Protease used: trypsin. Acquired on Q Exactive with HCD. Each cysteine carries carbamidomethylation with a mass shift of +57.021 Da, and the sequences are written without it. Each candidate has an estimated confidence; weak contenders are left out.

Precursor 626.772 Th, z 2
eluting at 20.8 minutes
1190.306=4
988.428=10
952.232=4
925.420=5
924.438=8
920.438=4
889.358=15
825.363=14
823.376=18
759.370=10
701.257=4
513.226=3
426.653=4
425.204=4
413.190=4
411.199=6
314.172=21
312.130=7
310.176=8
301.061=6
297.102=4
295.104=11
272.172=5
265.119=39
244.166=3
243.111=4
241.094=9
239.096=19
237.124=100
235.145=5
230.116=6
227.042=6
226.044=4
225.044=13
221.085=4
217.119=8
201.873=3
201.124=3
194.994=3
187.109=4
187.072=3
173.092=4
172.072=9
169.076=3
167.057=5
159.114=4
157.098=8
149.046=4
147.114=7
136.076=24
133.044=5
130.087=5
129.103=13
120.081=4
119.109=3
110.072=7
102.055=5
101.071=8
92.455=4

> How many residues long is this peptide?
Peptide length = 10 residues.

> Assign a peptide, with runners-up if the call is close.
1. TYVSEM[+15.9949]TDYK | confident, 99%

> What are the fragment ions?
147.114 y1
310.176 y2
425.204 y3
889.358 y7
988.428 y8
265.119 b2
129.103 y1-18
130.087 y1-17
825.363 y7-64
924.438 y8-64
237.124 a2
102.055 imm E
136.076 imm Y